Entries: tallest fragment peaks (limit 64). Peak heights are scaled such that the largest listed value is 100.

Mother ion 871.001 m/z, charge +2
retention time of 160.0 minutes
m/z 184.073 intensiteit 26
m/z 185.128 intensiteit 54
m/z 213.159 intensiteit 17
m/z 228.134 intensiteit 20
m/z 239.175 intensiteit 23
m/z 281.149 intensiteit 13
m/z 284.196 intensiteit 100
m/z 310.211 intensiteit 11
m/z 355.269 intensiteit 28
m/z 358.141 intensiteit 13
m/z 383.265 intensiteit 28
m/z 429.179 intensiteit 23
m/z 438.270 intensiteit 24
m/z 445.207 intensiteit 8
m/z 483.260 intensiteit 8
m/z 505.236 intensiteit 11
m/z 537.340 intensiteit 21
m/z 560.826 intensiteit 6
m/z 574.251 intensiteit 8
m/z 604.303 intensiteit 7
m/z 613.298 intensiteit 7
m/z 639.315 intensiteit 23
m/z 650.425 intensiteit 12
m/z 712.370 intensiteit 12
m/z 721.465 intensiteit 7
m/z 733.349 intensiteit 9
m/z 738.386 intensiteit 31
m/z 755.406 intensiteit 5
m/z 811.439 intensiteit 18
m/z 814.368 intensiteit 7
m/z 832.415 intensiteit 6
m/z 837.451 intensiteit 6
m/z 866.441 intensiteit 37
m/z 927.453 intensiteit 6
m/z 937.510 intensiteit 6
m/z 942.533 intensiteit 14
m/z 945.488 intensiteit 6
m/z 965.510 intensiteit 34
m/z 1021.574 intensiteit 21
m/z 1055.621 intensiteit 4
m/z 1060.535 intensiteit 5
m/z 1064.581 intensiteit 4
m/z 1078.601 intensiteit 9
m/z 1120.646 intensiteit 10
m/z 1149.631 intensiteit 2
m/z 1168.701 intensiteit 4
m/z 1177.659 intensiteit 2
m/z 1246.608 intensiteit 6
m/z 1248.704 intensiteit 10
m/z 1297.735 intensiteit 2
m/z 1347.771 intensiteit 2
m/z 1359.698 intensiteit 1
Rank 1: LAVVPEMAPLVQVLVY (99%)
Mods: none
Formula: C83H137N17O21S
Monoisotopic mass: 1739.9896 Da
Cleavages seen: 9 of 15
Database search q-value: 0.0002
Termini: one end was not made by the enzyme
Order not fixed by the main ion series: L1-A2, P5-A8, P9-L10, V15-Y16
Annotation: 281.15 -> y2, 185.13 -> b2, 284.20 -> b3, 383.27 -> b4, 811.44 -> b8, 1021.57 -> b10, 1120.65 -> b11, 1248.70 -> b12, 1347.77 -> b13, 355.27 -> a4, 310.21 -> internal-PLV, 358.14 -> internal-PEM, 429.18 -> internal-PEMA, 438.27 -> internal-PLVQ, 537.34 -> internal-PLVQV, 639.32 -> internal-PEMAPL, 650.43 -> internal-PLVQVL

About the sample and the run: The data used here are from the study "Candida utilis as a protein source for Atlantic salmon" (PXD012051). The sample was prepared from Salmo salar. Sample details: material: blood plasma. Enzyme used for proteolysis: trypsin. The experiment used Q Exactive as its mass spectrometer.